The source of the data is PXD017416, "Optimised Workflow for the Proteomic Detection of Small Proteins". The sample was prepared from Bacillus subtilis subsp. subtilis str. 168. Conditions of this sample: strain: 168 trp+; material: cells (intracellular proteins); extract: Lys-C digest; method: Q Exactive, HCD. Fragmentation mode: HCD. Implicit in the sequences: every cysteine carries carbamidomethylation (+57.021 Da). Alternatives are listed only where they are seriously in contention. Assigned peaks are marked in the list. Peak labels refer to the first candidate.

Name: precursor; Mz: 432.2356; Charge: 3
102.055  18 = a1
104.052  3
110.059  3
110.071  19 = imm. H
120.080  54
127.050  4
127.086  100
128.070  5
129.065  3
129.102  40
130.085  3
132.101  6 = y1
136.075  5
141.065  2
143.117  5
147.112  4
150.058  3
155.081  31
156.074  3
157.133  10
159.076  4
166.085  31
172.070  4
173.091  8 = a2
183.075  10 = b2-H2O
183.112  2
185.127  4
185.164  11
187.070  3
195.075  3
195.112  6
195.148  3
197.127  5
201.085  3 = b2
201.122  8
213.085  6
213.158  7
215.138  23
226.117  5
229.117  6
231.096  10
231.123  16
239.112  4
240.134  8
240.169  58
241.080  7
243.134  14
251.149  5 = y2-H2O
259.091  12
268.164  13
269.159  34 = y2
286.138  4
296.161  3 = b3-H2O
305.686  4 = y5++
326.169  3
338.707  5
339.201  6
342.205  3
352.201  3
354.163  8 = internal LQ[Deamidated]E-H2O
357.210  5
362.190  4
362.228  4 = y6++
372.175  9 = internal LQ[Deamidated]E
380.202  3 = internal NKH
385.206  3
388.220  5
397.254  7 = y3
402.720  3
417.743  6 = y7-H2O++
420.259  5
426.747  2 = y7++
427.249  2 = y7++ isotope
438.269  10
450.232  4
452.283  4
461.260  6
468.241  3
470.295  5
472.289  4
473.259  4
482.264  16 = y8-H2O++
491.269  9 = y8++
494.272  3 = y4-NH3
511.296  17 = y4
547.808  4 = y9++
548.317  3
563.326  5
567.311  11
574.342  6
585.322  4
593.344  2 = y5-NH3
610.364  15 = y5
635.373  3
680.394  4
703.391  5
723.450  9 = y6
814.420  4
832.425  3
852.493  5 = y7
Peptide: EALQ[Deamidated]ELVNKHL
Reliability: 0.90
PTMs: deamidation on Q4
Elemental formula: C57H95N15O19
Explained intensity: 25%
Backbone bonds with an ion: 9 of 10
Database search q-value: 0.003
Source protein: Thioredoxin (trxA, P14949)
Organism: Bacillus subtilis
Measured neutral mass: 1293.685 Da